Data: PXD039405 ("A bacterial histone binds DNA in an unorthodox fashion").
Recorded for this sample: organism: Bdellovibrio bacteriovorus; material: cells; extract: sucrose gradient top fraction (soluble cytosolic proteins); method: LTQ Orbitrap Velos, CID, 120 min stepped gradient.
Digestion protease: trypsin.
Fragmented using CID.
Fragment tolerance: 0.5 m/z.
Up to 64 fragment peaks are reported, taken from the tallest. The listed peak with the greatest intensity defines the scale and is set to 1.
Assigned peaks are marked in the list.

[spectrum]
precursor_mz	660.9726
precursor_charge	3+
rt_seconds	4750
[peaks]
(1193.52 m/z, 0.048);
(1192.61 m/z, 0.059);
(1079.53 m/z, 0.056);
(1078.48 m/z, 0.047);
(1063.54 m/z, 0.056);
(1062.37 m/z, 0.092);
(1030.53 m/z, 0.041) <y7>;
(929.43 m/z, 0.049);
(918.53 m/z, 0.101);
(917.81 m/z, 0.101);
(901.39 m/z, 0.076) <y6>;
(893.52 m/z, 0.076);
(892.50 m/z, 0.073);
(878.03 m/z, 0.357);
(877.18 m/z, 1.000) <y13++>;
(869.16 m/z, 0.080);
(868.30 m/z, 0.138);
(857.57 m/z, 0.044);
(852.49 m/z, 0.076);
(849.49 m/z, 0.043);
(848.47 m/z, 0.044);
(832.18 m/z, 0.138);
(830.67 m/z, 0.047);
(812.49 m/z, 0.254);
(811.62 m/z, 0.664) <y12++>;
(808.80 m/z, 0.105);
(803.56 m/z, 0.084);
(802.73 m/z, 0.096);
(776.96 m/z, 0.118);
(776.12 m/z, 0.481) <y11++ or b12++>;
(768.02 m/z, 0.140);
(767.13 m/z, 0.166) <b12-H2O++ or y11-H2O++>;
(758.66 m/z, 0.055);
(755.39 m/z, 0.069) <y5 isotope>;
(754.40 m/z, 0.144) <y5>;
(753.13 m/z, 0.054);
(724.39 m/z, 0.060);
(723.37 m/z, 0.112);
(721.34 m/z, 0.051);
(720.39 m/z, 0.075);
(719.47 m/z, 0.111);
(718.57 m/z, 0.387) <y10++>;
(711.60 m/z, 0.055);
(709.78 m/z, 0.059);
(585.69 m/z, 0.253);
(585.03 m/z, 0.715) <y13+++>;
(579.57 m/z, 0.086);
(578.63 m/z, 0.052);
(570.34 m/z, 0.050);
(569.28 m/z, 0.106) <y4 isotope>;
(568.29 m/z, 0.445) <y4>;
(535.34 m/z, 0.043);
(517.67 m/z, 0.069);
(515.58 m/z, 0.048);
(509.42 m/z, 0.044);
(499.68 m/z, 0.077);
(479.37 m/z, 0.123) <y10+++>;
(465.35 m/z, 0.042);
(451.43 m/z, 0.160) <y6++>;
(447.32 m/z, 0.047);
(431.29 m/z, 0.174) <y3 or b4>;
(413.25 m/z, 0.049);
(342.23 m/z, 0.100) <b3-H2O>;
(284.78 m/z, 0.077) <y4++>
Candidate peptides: {"EVMADNKYEFWHQQR": 0.99}
Modified residues: none; Formula: C88H125N25O26S; Calculated monoisotopic mass: 1979.8948 Da; Mass error: +0.6 ppm; Intensity explained: 55%; Bonds covered: 7 of 14; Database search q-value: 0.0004; Precursor neutral mass: 1979.896 Da